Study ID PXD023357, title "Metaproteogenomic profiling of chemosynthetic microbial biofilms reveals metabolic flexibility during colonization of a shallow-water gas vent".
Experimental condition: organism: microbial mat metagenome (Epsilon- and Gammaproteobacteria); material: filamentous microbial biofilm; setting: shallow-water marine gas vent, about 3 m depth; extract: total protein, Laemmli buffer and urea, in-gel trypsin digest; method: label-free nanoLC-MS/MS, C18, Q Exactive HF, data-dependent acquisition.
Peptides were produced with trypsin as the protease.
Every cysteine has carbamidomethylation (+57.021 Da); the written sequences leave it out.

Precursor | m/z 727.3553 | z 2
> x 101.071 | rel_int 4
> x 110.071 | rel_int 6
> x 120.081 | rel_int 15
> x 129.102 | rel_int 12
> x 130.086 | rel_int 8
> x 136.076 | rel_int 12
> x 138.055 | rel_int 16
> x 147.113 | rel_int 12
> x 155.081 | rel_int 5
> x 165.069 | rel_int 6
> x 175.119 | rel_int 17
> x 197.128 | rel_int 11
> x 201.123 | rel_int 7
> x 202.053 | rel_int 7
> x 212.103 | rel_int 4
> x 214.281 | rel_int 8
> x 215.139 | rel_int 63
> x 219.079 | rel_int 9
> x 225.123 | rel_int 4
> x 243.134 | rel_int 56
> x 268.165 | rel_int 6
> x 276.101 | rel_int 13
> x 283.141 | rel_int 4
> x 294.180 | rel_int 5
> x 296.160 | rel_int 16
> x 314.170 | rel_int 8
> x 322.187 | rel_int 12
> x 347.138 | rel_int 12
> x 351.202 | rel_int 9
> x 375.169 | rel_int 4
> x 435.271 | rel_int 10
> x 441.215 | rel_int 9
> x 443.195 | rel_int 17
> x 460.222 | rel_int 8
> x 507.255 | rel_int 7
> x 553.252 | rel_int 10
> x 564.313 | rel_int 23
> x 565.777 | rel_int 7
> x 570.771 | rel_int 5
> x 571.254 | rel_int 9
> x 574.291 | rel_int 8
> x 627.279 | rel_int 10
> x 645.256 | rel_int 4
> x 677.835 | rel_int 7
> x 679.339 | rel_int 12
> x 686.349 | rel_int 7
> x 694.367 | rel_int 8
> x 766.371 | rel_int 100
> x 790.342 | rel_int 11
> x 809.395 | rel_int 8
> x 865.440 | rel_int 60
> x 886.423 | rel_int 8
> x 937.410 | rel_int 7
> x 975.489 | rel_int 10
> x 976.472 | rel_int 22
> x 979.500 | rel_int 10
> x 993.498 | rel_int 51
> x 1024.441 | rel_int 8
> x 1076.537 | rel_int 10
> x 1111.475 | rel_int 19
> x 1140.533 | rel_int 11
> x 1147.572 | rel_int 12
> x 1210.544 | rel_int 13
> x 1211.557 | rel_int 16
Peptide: ELAM[+15.9949]QVSDELFR [high, 99%]
Modified residues: oxidation on M4 | Chemical formula: C62H100N16O22S | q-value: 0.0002 | Stretches of unproven order: E1-L2
Labelled peaks: 101.071 = imm(Q) | 120.081 = imm(F) | 175.119 = y1 | 215.139 = a2 | 219.079 = int AM[+15.9949] | 225.123 = b2-H2O | 243.134 = b2 | 276.101 = int M[+15.9949]Q | 296.160 = b3-H2O | 314.170 = b3 | 322.187 = y2 | 347.138 = int AM[+15.9949]Q | 375.169 = int M[+15.9949]QV | 435.271 = y3 | 443.195 = b4-H2O | 460.222 = int LAM[+15.9949]Q | 564.313 = y4 | 570.771 = y9^2+ | 571.254 = b5-H2O | 679.339 = y5 | 766.371 = y6 | 865.440 = y7 | 975.489 = y8-H2O | 976.472 = y8-NH3 | 993.498 = y8 | 1076.537 = y9-CH4SO | 1140.533 = y9 | 1147.572 = y10-CH4SO